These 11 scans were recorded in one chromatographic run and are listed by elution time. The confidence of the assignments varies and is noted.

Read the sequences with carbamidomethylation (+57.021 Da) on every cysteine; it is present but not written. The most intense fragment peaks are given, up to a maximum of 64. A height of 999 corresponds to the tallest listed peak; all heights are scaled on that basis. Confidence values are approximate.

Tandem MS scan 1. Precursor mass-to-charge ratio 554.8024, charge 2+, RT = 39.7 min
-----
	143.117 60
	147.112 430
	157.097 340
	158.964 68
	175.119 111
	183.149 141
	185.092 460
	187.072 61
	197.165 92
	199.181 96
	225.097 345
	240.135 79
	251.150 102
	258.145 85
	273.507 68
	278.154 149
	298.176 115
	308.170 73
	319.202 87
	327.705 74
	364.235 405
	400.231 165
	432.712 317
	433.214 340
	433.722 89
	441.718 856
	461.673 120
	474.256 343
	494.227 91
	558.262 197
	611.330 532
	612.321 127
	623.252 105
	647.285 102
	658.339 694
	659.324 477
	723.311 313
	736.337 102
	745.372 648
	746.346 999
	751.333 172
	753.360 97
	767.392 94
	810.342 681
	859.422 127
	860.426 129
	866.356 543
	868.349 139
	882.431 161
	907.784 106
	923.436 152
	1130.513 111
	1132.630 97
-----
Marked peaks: 147.112 = y1 +K; 474.256 = y4 +PTE; 658.339 = y6 +PS; 745.372 = y7 +S; 882.431 = y8 +H; 441.718 = y8^2; 364.235 = b3 +ILH; 258.145 = y2-18; 432.712 = y8-18^2; 199.181 = a2; 433.214 = y8-18^2 13C
Likeliest peptide: ILHSPSPTEK, 0.98
Molecular formula: C49H81N13O16 | Calculated mass: 1107.5924 Da | Source protein: Amino acid ABC transporter, periplasmic amino acid-binding (Bd2089, Q6MLC3) | Species: Bdellovibrio bacteriovorus

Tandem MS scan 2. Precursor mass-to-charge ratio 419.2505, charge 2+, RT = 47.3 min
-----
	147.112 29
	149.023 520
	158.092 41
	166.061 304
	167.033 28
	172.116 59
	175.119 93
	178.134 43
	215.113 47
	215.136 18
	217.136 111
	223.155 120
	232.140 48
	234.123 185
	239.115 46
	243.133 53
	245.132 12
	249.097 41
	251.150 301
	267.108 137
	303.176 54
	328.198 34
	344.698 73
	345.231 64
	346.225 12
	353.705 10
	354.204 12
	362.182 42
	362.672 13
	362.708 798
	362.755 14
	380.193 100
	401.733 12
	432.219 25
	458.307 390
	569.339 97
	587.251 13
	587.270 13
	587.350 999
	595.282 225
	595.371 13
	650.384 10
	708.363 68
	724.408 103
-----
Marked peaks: 175.119 = y1 +R; 232.140 = y2 +G; 458.307 = y4 +LI; 587.350 = y5 +E; 724.408 = y6 +H; 362.708 = y6^2; 251.150 = b2 +IH; 380.193 = b3 +E; 158.092 = y1-17; 215.113 = y2-17; 328.198 = y3-17; 569.339 = y5-18; 353.705 = y6-18^2; 362.182 = b3-18; 223.155 = a2; 239.115 = HE-28 internal; 243.133 = EL internal; 249.097 = HE-18 internal; 267.108 = HE internal
Likeliest peptide: IHELIGR, 0.99
Molecular formula: C37H64N12O10 | Calculated mass: 836.4868 Da | Source protein: RNA polymerase sigma factor SigA (rpoD, Q6MR57) | Species: Bdellovibrio bacteriovorus

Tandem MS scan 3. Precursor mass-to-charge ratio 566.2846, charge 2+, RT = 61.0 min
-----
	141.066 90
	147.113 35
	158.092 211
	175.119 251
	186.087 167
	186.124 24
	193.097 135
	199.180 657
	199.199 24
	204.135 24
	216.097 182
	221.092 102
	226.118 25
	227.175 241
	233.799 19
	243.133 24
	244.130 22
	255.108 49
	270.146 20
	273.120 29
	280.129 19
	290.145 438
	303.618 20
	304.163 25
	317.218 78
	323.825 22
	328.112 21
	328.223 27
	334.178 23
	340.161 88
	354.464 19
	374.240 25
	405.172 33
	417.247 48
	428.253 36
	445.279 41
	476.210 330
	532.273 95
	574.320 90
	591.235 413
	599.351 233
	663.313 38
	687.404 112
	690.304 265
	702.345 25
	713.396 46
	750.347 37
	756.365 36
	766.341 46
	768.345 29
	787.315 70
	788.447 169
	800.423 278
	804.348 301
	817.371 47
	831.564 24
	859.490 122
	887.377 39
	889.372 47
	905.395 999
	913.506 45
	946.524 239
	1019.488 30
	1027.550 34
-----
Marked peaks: 175.119 = y1 +R; 290.145 = y2 +D; 405.172 = y3 +D; 476.210 = y4 +A; 591.235 = y5 +D; 690.304 = y6 +V; 804.348 = y7 +N; 905.395 = y8 +T; 227.175 = b2 +LI; 328.223 = b3 +T; 158.092 = y1-17; 273.120 = y2-17; 787.315 = y7-17; 887.377 = y8-18; 199.180 = a2; 216.097 = TN internal; 428.253 = ITNV internal
Likeliest peptide: LITNVDADDR, 0.99
Molecular formula: C46H78N14O19 | Calculated mass: 1130.5568 Da

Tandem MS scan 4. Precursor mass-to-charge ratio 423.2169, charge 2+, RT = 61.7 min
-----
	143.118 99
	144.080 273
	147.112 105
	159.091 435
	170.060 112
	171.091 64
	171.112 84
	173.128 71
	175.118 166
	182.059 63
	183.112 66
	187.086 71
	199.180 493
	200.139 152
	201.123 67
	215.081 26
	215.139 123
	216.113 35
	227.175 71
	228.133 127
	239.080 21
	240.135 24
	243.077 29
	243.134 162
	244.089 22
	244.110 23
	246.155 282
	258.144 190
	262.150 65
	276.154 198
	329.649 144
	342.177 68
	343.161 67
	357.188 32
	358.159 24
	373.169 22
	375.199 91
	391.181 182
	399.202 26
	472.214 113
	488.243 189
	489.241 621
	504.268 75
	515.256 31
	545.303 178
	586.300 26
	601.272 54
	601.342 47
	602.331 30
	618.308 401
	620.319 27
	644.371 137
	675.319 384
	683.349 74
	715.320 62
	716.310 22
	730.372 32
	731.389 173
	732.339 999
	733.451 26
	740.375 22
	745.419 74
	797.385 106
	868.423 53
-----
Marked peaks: 175.118 = y1 +R; 246.155 = y2 +A; 375.199 = y3 +E; 489.241 = y4 +N; 675.319 = y5 +W; 732.339 = y6 +G; 171.112 = b2 +LG; 357.188 = b3 +W; 472.214 = y4-17; 329.649 = y5-17^2; 715.320 = y6-17; 358.159 = y6-17^2; 143.118 = a2; 159.091 = imm W
Likeliest peptide: LGWNEAR, 0.99
Molecular formula: C37H56N12O11 | Calculated mass: 844.4192 Da | Source protein: Glycerol-3-phosphate dehydrogenase (B9G79_17285, A0A1Z3NCN3) | Species: Bdellovibrio bacteriovorus

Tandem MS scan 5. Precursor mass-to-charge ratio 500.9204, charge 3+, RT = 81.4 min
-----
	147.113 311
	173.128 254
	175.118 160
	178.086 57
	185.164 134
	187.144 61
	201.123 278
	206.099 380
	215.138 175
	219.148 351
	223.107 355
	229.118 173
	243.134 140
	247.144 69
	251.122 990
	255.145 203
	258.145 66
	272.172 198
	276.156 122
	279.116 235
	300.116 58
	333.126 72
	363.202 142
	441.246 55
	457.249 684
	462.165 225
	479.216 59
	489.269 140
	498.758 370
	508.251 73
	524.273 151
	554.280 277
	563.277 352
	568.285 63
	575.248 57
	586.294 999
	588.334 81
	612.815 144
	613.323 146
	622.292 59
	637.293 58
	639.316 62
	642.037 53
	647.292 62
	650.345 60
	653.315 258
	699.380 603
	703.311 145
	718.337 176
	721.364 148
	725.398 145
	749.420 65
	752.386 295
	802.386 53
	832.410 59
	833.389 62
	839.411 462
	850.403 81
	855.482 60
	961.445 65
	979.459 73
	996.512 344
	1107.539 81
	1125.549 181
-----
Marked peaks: 175.118 = y1 +R; 272.172 = y2 +P; 457.249 = y4 +AN; 586.294 = y5 +E; 699.380 = y6 +I; 855.482 = y8 +GV; 333.126 = b3 +M[+15.9949]GQ; 462.165 = b4 +E; 575.248 = b5 +I; 703.311 = b7 +AG; 802.386 = b8 +V; 255.145 = y2-17; 568.285 = y5-18
Likeliest peptide: M[+15.9949]GQEIAGVIEANPR, 0.99
Molecular formula: C62H105N19O22S | Calculated mass: 1499.7402 Da | Source protein: 4-hydroxy-tetrahydrodipicolinate reductase (dapB, Q6MRM8) | Species: Bdellovibrio bacteriovorus

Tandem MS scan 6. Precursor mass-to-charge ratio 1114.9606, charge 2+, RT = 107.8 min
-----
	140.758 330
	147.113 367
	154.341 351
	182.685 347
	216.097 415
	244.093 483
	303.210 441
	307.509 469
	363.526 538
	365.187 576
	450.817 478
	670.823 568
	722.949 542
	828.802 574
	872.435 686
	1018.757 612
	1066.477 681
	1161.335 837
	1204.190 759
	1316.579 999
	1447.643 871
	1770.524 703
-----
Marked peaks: 147.113 = y1 +K; 365.187 = y3 +SM; 872.435 = y8; 1316.579 = y13; 1447.643 = y14 +M; 244.093 = b2 +NE; 216.097 = a2
Likeliest peptide: NEYDM[+15.9949]LMSNDGAATATYSMK, 0.80 or NEYDMLM[+15.9949]SNDGAATATYSMK, 0.05
Too few site-determining ions to place the modification firmly.
Source protein: Uncharacterized protein (Bd1320, Q6MND8) | Species: Bdellovibrio bacteriovorus

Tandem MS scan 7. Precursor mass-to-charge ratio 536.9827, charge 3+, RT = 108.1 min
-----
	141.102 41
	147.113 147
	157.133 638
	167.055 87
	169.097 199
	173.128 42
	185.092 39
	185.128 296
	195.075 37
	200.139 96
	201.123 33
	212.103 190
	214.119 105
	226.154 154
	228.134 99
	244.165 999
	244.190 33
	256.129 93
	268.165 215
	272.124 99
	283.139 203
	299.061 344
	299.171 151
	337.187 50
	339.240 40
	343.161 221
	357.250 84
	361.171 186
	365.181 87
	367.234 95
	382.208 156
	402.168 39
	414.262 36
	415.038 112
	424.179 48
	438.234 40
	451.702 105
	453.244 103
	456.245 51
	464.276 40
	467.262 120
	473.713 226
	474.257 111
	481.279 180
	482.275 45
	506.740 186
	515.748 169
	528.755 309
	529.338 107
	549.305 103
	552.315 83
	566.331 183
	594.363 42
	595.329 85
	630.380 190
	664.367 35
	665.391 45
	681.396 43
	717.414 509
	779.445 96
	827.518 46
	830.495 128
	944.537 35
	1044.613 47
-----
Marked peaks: 147.113 = y1 +K; 244.165 = y2 +P; 357.250 = y3 +I; 529.338 = y5 +TA; 630.380 = y6 +T; 717.414 = y7 +S; 830.495 = y8 +I; 944.537 = y9 +N; 185.128 = b2 +AI; 299.171 = b3 +N; 467.262 = b5 +PA; 566.331 = b6 +V; 665.391 = b7 +V; 779.445 = b8 +N; 226.154 = y2-18; 339.240 = y3-18; 549.305 = b6-17; 157.133 = a2; 141.102 = PA-28 internal; 169.097 = PA internal; 173.128 = IS-28 internal; 200.139 = IN-28 internal; 201.123 = IS internal; 212.103 = NP internal; 214.119 = VN internal; 228.134 = IN internal; 268.165 = PAV internal; 283.139 = NPA internal; 361.171 = STTA internal; 367.234 = PAVV internal; 382.208 = NPAV internal; 481.279 = PAVVN internal; 594.363 = PAVVNI internal
Likeliest peptide: AINPAVVNISTTAIPK, 0.99
Molecular formula: C72H125N19O22 | Calculated mass: 1607.9247 Da | Source protein: Probable periplasmic serine endoprotease DegP-like (algY, Q6MJH7) | Species: Bdellovibrio bacteriovorus

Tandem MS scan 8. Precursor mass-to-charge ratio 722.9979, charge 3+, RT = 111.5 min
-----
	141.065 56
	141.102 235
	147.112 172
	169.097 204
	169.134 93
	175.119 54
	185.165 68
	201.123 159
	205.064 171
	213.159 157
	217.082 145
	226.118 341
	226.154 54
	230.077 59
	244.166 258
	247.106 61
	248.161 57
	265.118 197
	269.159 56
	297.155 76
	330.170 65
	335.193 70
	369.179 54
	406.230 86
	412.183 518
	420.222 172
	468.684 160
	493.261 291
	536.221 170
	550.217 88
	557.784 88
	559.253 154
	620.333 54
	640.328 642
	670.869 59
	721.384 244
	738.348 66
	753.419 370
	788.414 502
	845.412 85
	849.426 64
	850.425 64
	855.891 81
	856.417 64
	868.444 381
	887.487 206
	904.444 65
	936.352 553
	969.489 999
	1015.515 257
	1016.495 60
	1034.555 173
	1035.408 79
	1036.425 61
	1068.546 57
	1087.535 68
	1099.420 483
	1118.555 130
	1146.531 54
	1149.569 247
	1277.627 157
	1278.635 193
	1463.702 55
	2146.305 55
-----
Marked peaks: 147.112 = y1 +K; 248.161 = y2 +T; 335.193 = y3 +S; 406.230 = y4 +A; 493.261 = y5 +S; 640.328 = y6 +F; 753.419 = y7 +L; 868.444 = y8 +D; 969.489 = y9 +T; 1068.546 = y10 +V; 738.348 = y13^2 +EDY; 205.064 = b2 +GM[+15.9949]; 936.352 = b8; 468.684 = b8^2; 1099.420 = b9 +Y; 550.217 = b9^2; 850.425 = y8-18; 141.065 = b2-64; 201.123 = VT internal; 217.082 = TD internal
Likeliest peptide: GM[+15.9949]ETKEEDYVTDLFSASTK, 0.50 or GM[+15.9949]ETKEEDYVTDIFSASTK, 0.50
Mass alone cannot separate the I and L versions.

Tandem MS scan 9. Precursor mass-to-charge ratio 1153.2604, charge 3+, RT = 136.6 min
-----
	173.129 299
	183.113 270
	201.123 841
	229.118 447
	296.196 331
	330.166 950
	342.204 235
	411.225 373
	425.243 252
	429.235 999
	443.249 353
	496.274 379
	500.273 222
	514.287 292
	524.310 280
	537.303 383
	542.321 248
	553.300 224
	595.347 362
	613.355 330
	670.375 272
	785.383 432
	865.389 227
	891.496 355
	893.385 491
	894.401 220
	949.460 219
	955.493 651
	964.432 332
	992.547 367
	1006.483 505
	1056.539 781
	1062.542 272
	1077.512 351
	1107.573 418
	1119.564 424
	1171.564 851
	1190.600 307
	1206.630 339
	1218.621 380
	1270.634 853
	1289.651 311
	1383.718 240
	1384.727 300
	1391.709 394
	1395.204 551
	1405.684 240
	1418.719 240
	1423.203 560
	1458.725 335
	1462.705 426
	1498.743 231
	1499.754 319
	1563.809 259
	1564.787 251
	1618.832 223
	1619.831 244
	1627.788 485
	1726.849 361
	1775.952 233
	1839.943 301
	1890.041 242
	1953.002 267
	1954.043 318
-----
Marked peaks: 537.303 = y4; 785.383 = y6 +TM[+15.9949]; 955.493 = y8 +GL; 1056.539 = y9 +T; 1171.564 = y10 +D; 1270.634 = y11 +V; 1383.718 = y12 +I; 1498.743 = y13 +D; 1627.788 = y14 +E; 1726.849 = y15 +V; 1839.943 = y16 +L; 1423.203 = y25^2; 1458.725 = y26^2 +A; 201.123 = b2 +VT; 429.235 = b4 +LD; 542.321 = b5 +L; 613.355 = b6 +A; 670.375 = b7 +G; 1618.832 = b15; 891.496 = y8-64; 992.547 = y9-64; 1107.573 = y10-64; 1206.630 = y11-64; 1775.952 = y16-64; 183.113 = b2-18; 296.196 = b3-18; 411.225 = b4-18; 524.310 = b5-18; 595.347 = b6-18; 173.129 = a2; 229.118 = LD internal; 330.166 = TLD internal; 342.204 = LDL internal; 443.249 = TLDL internal; 1384.727 = y12 13C; 1499.754 = y13 13C; 1619.831 = b15 13C
Likeliest peptide: VTLDLAGPVENCHVILVEDIVDTGLTM[+15.9949]NYLK, 0.99
Molecular formula: C152H249N37O50S2 | Calculated mass: 3456.7520 Da | Source protein: Hypoxanthine phosphoribosyltransferase (B9G79_03265, A0A1Z3N5I3) | Species: Bdellovibrio bacteriovorus

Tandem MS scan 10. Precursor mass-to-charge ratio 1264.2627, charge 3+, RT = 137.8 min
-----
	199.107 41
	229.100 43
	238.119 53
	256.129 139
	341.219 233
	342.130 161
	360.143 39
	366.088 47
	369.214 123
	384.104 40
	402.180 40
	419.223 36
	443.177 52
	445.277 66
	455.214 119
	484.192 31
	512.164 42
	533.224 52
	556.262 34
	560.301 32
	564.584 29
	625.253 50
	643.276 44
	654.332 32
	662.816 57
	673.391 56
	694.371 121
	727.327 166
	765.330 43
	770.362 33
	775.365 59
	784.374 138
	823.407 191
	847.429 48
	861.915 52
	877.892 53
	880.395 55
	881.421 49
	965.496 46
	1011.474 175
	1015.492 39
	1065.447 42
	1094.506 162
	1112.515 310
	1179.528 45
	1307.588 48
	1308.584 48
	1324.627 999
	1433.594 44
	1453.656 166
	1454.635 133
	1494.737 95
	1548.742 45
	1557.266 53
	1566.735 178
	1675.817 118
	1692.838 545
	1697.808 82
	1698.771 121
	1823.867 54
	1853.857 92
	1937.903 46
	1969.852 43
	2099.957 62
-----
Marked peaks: 445.277 = y4; 560.301 = y5 +D; 673.391 = y6 +L; 965.496 = y8 +YE; 1494.737 = y13; 1692.838 = y15 +PT; 1823.867 = y16 +M; 1937.903 = y17 +N; 694.371 = b6; 823.407 = b7 +E; 1011.474 = b9 +GM; 1112.515 = b10 +T; 1324.627 = b12 +PD; 662.816 = b12^2; 1453.656 = b13 +E; 727.327 = b13^2; 1566.735 = b14 +I; 877.892 = b16^2 +MG; 1853.857 = b17 +V; 1675.817 = y15-17; 1094.506 = b10-18; 1307.588 = b12-17; 1548.742 = b14-18; 775.365 = b14-17^2; 199.107 = TP internal; 229.100 = MP internal; 238.119 = PTG-18 internal; 256.129 = PTG internal; 342.130 = PDE internal; 360.143 = PMM internal; 369.214 = PTGI internal; 402.180 = MGVN internal; 443.177 = TPDE internal; 455.214 = PDEI internal; 643.276 = PDEIMG internal; 765.330 = PMMYEL internal; 1308.584 = b12-17 13C
Likeliest peptide: ALMQHLEGMTPDEIMGVNMPTGIPMMYELDANLK, 0.90
Molecular formula: C163H264N40O51S6 | Calculated mass: 3789.7618 Da | Source protein: 2,3-bisphosphoglycerate-dependent phosphoglycerate mutase (gpmA, Q6MJP3) | Species: Bdellovibrio bacteriovorus

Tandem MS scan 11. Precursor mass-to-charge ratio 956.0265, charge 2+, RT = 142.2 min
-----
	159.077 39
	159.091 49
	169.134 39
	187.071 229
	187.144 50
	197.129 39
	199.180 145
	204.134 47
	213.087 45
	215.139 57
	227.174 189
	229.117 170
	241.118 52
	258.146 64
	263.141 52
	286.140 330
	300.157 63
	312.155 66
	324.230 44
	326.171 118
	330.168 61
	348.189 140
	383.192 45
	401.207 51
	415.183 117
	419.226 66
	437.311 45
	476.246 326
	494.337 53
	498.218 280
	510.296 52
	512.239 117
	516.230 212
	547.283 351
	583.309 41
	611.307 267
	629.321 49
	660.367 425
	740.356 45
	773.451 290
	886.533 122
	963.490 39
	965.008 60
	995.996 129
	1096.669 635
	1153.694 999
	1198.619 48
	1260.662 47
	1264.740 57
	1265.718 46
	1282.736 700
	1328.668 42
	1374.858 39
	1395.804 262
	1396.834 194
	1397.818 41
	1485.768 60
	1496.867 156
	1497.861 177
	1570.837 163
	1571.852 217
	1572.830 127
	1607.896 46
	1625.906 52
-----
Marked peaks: 204.134 = y2 +GK; 348.189 = y4 +GS; 419.226 = y5 +A; 476.246 = y6 +G; 547.283 = y7 +A; 660.367 = y8 +L; 773.451 = y9 +I; 886.533 = y10 +L; 1096.669 = y12 +PL; 1153.694 = y13 +G; 1282.736 = y14 +E; 1395.804 = y15 +L; 1496.867 = y16 +T; 1625.906 = y17 +E; 187.071 = b2 +DA; 286.140 = b3 +V; 415.183 = b4 +E; 516.230 = b5 +T; 629.321 = b6 +L; 1264.740 = y14-18; 1265.718 = y14-17; 1607.896 = y17-18; 498.218 = b5-18; 611.307 = b6-18; 740.356 = b7-18; 159.077 = a2; 258.146 = a3; 187.144 = TL-28 internal; 197.129 = TL-18 internal; 199.180 = LL-28 internal; 215.139 = TL internal; 227.174 = LL internal; 229.117 = VE internal; 300.157 = AVE internal; 312.155 = VET-18 internal; 324.230 = PLL internal; 330.168 = VET internal; 437.311 = PLLI internal; 1497.861 = y16 13C
Likeliest peptide: DAVETLEGPLLILAGAGSGK, 0.99
Molecular formula: C84H143N21O29 | Calculated mass: 1910.0361 Da

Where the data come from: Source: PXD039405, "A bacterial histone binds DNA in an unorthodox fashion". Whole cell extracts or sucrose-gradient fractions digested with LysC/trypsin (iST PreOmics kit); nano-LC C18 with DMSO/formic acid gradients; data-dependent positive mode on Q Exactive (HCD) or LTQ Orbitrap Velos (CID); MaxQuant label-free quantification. Recorded for this sample: organism: Bdellovibrio bacteriovorus; material: cells; extract: whole cell extract; method: Q Exactive, HCD, 120 min gradient. Digestion: trypsin. Ion dissociation was performed by HCD.